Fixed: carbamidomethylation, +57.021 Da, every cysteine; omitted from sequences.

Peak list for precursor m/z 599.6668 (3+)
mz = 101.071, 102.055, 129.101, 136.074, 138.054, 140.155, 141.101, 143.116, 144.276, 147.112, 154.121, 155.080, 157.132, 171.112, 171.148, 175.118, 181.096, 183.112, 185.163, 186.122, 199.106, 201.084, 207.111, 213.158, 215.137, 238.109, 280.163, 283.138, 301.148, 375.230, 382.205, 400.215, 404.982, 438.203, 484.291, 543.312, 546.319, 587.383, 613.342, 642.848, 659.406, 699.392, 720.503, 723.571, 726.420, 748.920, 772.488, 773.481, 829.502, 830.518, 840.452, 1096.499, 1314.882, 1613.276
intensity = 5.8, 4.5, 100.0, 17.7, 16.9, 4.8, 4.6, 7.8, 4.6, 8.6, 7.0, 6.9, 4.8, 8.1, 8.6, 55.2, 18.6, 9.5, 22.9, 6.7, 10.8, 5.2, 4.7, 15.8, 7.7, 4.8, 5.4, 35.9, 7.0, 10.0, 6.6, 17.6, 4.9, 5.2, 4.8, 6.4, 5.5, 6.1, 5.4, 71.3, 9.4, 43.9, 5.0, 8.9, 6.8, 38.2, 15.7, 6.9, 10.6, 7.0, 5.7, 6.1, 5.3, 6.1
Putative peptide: DGKVIAENLNIEGLRR [fairly high]
Monoisotopic mass: 1795.9904 Da
Precursor error: -6.6 ppm
Explained intensity: 50%
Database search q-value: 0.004
Protein match: Translation initiation factor IF-2 (infB, Q8CJQ8)
Residues whose order the peaks leave open: D1-K3, A6-R15
Fragment assignments: 642.848 y11²⁺, 175.118 y1, 699.392 y12²⁺, 748.920 y13²⁺, 283.138 b3-H2O, 185.163 int VI-CO, 400.215 b4, 213.158 int VI, 171.112 int GL, 143.116 int GL-CO, 301.148 b3, 726.420 y6-NH3, 186.122 int GK, 382.205 b4-H2O, 840.452 y7-NH3, 613.342 y5-NH3, 201.084 int AE, 484.291 y4-NH3, 102.055 imm(E)

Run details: Organism: Streptomyces coelicolor A3(2). Digestion was done with trypsin. Acquired on Q Exactive with HCD.